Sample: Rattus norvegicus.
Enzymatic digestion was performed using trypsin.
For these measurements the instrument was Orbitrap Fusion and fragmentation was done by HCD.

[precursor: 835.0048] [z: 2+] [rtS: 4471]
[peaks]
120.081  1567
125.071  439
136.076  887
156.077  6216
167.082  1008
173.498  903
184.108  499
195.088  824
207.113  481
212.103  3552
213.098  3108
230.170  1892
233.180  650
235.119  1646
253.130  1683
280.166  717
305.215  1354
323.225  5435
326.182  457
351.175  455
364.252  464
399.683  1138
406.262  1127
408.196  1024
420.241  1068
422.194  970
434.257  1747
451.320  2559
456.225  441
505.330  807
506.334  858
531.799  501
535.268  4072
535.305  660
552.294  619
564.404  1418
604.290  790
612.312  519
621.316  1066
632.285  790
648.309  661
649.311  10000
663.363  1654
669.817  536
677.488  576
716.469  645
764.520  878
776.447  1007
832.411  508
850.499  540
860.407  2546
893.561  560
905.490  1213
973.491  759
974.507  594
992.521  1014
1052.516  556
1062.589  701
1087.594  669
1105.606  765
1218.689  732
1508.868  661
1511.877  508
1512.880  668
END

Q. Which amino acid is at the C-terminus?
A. It is lysine (K).

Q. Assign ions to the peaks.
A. 305.215 tag ion; 406.262 a1+; 434.257 b1+; 451.320 y1+; 535.305 b2+; 564.404 y2+; 663.363 b3+; 677.488 y3+; 764.520 y4+; 776.447 b4+; 893.561 y5+; 905.490 b5+; 974.507 b6-H2O+; 992.521 b6+; 1087.594 b7-H2O+; 1105.606 b7+; 1218.689 b8+

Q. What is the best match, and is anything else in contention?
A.
  (+304.21)-ETQIESLIK(+304.21), very strong

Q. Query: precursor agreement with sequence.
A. The theoretical value, m/z 835.0050, yields a relative error of -0.3 ppm.

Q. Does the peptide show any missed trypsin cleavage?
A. No, none.

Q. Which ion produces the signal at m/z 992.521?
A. At m/z 992.521 the ion is b6+, which denotes the first 6 residues (ETQIES), charge 1+.

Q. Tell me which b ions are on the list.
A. b1, b2, b3, b4, b5, b6, b7 and b8.